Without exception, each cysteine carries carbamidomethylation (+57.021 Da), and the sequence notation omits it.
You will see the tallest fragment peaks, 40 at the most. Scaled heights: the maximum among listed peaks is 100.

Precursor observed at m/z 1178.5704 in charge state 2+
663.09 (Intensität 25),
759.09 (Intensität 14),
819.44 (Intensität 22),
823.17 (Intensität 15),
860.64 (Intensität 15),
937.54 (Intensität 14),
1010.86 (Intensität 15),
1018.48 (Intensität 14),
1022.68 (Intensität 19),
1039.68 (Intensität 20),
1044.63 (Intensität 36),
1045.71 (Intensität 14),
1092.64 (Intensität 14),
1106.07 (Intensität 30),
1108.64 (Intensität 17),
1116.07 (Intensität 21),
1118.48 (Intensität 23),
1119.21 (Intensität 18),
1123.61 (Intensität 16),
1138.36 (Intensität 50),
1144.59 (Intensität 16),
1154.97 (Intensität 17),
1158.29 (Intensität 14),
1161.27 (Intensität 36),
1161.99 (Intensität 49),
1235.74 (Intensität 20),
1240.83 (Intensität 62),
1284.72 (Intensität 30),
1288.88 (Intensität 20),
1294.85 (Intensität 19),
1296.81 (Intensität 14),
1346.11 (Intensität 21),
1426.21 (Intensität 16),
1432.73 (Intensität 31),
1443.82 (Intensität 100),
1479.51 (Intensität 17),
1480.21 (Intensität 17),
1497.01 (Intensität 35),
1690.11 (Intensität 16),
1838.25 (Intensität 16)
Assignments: y9 at 860.64 | y11 +AL at 1044.63 | y15 at 1443.82 | y17 +MD at 1690.11 | b14 at 1497.01 | y11 M+1 at 1045.71
Suggested sequence: EFGSVFMDDANVALAVASAGWAK [60%]
Measured neutral mass: 2355.126 Da

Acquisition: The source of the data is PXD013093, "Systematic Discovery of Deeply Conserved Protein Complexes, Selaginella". The analysed material came from Selaginella moellendorffii. Conditions of this sample: run type: fraction series; material: green tissue; extract: native protein extract, size exclusion chromatography; fraction: SEC fraction 30. Protease: trypsin. Note that the instrument was Orbitrap Fusion Lumos. Expect fragment mass errors of up to 0.5 m/z.